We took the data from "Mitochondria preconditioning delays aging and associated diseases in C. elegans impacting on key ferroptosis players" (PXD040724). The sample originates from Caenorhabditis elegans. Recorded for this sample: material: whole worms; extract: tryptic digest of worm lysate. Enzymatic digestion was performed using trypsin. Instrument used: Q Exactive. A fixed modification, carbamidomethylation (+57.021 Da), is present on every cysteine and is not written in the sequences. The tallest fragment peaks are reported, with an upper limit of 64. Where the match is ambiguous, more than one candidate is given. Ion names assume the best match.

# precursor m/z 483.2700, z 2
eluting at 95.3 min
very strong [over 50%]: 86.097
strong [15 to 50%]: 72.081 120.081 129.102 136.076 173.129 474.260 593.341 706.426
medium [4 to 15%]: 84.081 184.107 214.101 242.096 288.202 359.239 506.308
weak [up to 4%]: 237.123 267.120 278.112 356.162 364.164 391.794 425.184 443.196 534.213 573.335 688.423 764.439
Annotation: 86.097 = L/I immonium; 120.081 = F immonium; 474.260 = precursor-H2O(2+); 593.341 = y5; 706.426 = y6; 506.308 = y4; 242.096 = b2-H2O; 288.202 = y2; 359.239 = y3; 443.196 = b4-NH3; 356.162 = b3-NH3
Putative IDs:
  QMLSFAIR: 90%
PTMs: none
Elemental formula: C43H72N12O11S
Calculated mass: 964.5164 Da
Precursor error: +9.3 ppm
Share of listed intensity explained: 64%
Backbone bonds with an ion: 5 of 7
From protein: Nose resistant to fluoxetine protein 6 (nrf-6, Q09225)
Species: Caenorhabditis elegans
Precursor neutral mass: 964.525 Da
Order not shown by the fragments: Q1-M2, I7-R8